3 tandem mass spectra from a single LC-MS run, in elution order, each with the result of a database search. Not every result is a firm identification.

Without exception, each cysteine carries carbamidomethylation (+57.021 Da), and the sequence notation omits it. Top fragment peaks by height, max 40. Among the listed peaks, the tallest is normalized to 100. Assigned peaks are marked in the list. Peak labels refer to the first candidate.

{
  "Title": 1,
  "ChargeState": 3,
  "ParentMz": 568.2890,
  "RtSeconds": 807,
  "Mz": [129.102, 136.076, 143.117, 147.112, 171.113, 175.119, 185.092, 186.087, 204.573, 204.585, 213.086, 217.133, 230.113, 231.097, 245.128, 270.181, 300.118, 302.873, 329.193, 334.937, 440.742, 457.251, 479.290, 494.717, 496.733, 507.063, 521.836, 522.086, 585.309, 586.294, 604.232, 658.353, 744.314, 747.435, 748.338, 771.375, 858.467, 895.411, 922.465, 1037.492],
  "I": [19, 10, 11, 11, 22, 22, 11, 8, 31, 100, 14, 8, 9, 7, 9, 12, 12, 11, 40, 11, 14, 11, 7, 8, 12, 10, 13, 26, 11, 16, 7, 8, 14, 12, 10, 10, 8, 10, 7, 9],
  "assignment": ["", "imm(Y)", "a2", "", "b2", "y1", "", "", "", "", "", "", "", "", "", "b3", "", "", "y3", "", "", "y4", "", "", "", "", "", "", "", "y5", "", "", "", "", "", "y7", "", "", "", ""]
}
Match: VAVVQYSGQGQQ[Deamidated]QPGR
Posterior probability: 0.60
Alternatives: VAVVQYSGQGQ[Deamidated]QQPGR (0.20)
The doubt is over which residue is modified.

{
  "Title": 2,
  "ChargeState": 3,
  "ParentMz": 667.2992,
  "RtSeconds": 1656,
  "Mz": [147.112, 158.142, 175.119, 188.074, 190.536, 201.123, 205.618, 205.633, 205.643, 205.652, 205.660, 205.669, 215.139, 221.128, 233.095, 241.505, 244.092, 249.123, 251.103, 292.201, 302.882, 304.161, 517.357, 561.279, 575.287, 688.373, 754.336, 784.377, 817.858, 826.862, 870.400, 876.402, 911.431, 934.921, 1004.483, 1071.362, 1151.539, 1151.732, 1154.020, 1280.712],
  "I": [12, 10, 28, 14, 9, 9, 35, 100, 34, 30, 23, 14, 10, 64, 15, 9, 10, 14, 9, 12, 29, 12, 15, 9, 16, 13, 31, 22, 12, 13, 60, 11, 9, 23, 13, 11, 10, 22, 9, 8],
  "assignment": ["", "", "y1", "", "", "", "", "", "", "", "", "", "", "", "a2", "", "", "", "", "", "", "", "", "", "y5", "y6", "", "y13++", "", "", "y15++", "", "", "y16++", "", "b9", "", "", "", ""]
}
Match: MEGDLNEMEIQLSQANR and a sodium ion in place of a proton (+21.982 Da), position not fixed by the fragments
Posterior probability: 0.40

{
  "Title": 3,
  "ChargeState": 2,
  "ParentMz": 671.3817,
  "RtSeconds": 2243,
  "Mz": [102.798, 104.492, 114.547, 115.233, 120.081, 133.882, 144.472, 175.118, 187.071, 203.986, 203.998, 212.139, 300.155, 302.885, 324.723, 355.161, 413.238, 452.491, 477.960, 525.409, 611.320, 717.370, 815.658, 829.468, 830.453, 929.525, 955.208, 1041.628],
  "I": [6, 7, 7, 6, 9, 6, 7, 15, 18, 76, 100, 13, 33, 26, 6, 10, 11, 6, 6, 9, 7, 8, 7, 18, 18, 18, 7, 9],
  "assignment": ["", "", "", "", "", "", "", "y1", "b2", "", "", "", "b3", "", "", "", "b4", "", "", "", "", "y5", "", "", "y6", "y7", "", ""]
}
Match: DALLVIQ[Deamidated]WNIR
Posterior probability: 0.65
Alternatives: DALLVIQWN[Deamidated]IR (0.30)
The doubt is over which residue is modified.

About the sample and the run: The specimen is from Mus musculus. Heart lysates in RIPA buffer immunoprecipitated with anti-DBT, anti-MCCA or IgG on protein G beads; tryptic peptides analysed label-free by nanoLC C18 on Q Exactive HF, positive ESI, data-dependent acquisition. Sample details: treatment: IgG control pull-down. Enzyme used for proteolysis: trypsin. Tandem mass spectra were obtained by HCD.